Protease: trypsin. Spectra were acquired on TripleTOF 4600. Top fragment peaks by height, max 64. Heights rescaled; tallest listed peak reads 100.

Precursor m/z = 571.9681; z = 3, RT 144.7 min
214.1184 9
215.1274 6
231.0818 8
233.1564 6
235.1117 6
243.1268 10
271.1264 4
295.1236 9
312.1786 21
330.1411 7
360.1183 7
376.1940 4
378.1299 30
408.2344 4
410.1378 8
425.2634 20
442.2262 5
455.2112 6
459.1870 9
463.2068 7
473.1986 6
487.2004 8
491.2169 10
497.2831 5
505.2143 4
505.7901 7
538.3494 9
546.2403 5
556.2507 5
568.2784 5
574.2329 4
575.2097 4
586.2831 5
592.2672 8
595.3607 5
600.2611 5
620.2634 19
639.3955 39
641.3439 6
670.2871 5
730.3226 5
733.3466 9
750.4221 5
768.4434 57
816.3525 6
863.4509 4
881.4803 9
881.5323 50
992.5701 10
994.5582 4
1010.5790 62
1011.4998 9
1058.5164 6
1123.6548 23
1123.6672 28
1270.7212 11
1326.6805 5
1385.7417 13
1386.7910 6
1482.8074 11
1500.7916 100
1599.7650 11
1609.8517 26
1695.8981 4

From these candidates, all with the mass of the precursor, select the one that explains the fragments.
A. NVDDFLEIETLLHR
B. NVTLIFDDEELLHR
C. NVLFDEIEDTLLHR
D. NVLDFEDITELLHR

The answer is NVDDFLEIETLLHR, option A. Number of matched b and y ions: 13 for A, 5 for B, 6 for C and 8 for D.

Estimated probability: 99%
Annotated peaks:
214.1184  b2
312.1786  y2
378.1299  internal DDF
408.2344  y3-NH3
425.2634  y3
491.2169  internal DDFL
497.2831  y8-NH3²⁺
505.7901  y8²⁺
538.3494  y4
639.3955  y5
750.4221  y6-H2O
768.4434  y6
816.3525  b7-NH3
881.5323  y7
992.5701  y8-H2O
1010.5790  y8
1123.6548  y9
1270.7212  y10
1385.7417  y11
1500.7916  y12